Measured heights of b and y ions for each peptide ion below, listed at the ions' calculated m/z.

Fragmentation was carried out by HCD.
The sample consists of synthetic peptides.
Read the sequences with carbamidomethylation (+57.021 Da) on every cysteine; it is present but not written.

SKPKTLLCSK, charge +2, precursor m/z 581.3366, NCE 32
-----
147.113: 188 "y(1)"
216.134: 313 "b(2)"
234.145: 76 "y(2)"
394.175: 134 "y(3)"
425.247: 56 "y(7)(2+)"
464.768: 119 "b(8)(2+)"
473.773: 767 "y(8)(2+)"
507.260: 150 "y(4)"
537.821: 50 "y(9)(2+)"
620.344: 99 "y(5)"
721.391: 415 "y(6)"
849.486: 136 "y(7)"
928.528: 88 "b(8)"
946.539: 1000 "y(8)"
-----

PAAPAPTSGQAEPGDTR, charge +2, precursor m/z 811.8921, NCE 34
-----
169.097: 831 "b(2)"
175.119: 43 "y(1)"
240.134: 739 "b(3)"
276.167: 1000 "y(2)"
337.187: 233 "b(4)"
408.224: 215 "b(5)"
505.277: 27 "b(6)"
545.268: 557 "y(5)"
608.284: 686 "y(12)(2+)"
643.802: 76 "y(13)(2+)"
674.310: 108 "y(6)"
692.329: 197 "y(14)(2+)"
727.847: 119 "y(15)(2+)"
745.348: 189 "y(7)"
873.406: 46 "y(8)"
930.428: 182 "y(9)"
1017.460: 238 "y(10)"
1078.516: 37 "b(12)"
1118.507: 141 "y(11)"
1215.560: 781 "y(12)"
1286.597: 157 "y(13)"
1383.650: 383 "y(14)"
1454.687: 50 "y(15)"
1525.724: 34 "y(16)"
-----

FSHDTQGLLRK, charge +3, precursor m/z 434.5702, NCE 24
-----
147.113: 363 "y(1)"
235.108: 163 "b(2)"
293.705: 214 "y(5)(2+)"
416.298: 369 "y(3)"
465.772: 205 "y(8)(2+)"
529.382: 184 "y(4)"
534.301: 1000 "y(9)(2+)"
577.817: 816 "y(10)(2+)"
586.404: 526 "y(5)"
773.321: 138 "b(7)"
-----

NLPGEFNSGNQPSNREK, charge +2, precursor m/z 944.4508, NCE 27
-----
228.134: 23 "b(2)"
325.187: 7 "b(3)"
511.251: 4 "b(5)"
689.329: 18 "y(12)(2+)"
730.384: 73 "y(6)"
753.850: 5 "y(13)(2+)"
830.887: 1000 "y(15)(2+)"
858.443: 14 "y(7)"
871.398: 5 "b(16)(2+)"
887.429: 41 "y(16)(2+)"
1029.507: 16 "y(9)"
1030.459: 5 "b(10)"
1116.539: 20 "y(10)"
1158.517: 14 "b(11)"
1230.582: 26 "y(11)"
1377.651: 27 "y(12)"
1563.715: 15 "y(14)"
1660.767: 76 "y(15)"
-----

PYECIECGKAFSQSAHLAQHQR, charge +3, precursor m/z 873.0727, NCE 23
-----
261.123: 320 "b(2)"
390.166: 349 "b(3)"
639.332: 453 "y(5)"
792.323: 391 "b(6)"
833.432: 448 "y(15)(2+)"
913.447: 749 "y(16)(2+)"
933.401: 543 "b(16)(2+)"
977.969: 1000 "y(17)(2+)"
1025.462: 389 "b(18)(2+)"
1034.511: 583 "y(18)(2+)"
1089.491: 415 "b(19)(2+)"
1114.526: 687 "y(19)(2+)"
1179.047: 852 "y(20)(2+)"
1355.576: 362 "b(11)"
-----

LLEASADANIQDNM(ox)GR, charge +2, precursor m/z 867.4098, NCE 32
-----
175.119: 160 "y(1)"
227.175: 1000 "b(2)"
232.140: 124 "y(2)"
356.218: 373 "b(3)"
427.255: 159 "b(4)"
493.219: 390 "y(4)"
608.246: 297 "y(5)"
736.304: 629 "y(6)"
849.388: 399 "y(7)"
963.431: 579 "y(8)"
1034.468: 415 "y(9)"
1149.495: 544 "y(10)"
1220.532: 378 "y(11)"
1307.564: 330 "y(12)"
1378.602: 284 "y(13)"
1507.644: 174 "y(14)"
-----

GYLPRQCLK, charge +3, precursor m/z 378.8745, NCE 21
-----
147.113: 23 "y(1)"
221.092: 97 "b(2)"
260.197: 5 "y(2)"
334.176: 17 "b(3)"
352.697: 5 "y(5)(2+)"
358.198: 2 "b(6)(2+)"
401.224: 671 "y(6)(2+)"
457.766: 1000 "y(7)(2+)"
539.297: 37 "y(8)(2+)"
548.286: 4 "y(4)"
704.387: 2 "y(5)"
801.440: 7 "y(6)"
-----

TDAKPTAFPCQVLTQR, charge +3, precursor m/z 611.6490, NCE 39
-----
175.119: 504 "y(1)"
217.082: 256 "b(2)"
288.119: 114 "b(3)"
303.178: 143 "y(2)"
404.225: 486 "y(3)"
416.214: 70 "b(4)"
416.714: 14 "b(8)(2+)"
452.737: 39 "y(7)(2+)"
465.240: 14 "b(9)(2+)"
501.263: 258 "y(8)(2+)"
513.267: 21 "b(5)"
517.309: 1000 "y(4)"
609.285: 15 "b(11)(2+)"
614.314: 39 "b(6)"
616.378: 813 "y(5)"
685.352: 339 "b(7)"
744.436: 787 "y(6)"
832.420: 422 "b(8)"
904.467: 588 "y(7)"
929.473: 18 "b(9)"
1001.520: 542 "y(8)"
1089.503: 17 "b(10)"
1148.588: 17 "y(9)"
-----

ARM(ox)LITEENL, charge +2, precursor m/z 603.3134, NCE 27
-----
132.102: 125 "y(1)"
228.146: 13 "b(2)"
246.145: 324 "y(2)"
351.702: 58 "b(6)(2+)"
375.181: 101 "b(3)"
375.187: 101 "y(3)"
416.223: 85 "b(7)(2+)"
480.745: 111 "b(8)(2+)"
488.265: 141 "b(4)"
504.230: 25 "y(4)"
537.766: 63 "b(9)(2+)"
601.349: 1000 "b(5)"
605.278: 77 "y(5)"
702.397: 355 "b(6)"
718.362: 17 "y(6)"
831.439: 599 "b(7)"
831.446: 599 "y(7)"
960.482: 762 "b(8)"
1074.525: 284 "b(9)"
-----